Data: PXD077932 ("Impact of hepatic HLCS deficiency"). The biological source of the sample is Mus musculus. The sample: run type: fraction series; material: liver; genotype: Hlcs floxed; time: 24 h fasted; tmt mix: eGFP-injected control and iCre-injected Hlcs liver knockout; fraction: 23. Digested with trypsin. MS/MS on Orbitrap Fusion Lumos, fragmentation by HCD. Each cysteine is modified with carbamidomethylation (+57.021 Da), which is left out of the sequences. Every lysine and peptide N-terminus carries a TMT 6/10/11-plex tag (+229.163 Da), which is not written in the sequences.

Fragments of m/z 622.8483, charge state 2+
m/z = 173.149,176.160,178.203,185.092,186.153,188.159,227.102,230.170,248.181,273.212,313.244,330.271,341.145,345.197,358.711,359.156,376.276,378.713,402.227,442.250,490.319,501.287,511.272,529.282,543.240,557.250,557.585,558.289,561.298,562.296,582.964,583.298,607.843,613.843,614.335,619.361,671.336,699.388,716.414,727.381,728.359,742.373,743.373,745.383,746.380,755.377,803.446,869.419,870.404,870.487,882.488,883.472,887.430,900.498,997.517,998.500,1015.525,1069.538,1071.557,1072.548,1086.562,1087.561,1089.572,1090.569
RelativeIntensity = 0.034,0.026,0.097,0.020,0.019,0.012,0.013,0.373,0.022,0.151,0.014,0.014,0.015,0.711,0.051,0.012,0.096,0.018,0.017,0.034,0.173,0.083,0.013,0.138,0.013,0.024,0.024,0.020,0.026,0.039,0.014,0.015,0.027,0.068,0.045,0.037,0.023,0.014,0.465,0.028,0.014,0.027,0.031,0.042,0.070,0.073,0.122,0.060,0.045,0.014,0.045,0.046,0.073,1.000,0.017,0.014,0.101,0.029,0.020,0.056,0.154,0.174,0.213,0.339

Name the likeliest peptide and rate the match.
DPSPENK - near certain, 99%

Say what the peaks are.
900.498 -> y6, 345.197 -> b1, 716.414 -> y4, 230.170 -> whole tag, 490.319 -> y2, 529.282 -> b3, 803.446 -> y5, 376.276 -> y1, 501.287 -> a3, 755.377 -> b5, 613.843 -> prec-H2O^2+, 869.419 -> b6, 358.711 -> y4^2+, 883.472 -> y6-NH3, 882.488 -> y6-H2O, 614.335 -> prec-NH3^2+, 619.361 -> y3, 442.250 -> b2, 727.381 -> a5, 185.092 -> internal PS, 402.227 -> y5^2+, 341.145 -> internal PEN, 699.388 -> y4-NH3, 227.102 -> internal PE, 511.272 -> b3-H2O

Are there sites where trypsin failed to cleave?
There are none.

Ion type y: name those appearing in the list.
y1, y2, y3, y4, y5 and y6.

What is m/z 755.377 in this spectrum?
m/z: 755.377 | Ion: b5 | Description: the first 5 residues (DPSPE), charge 1+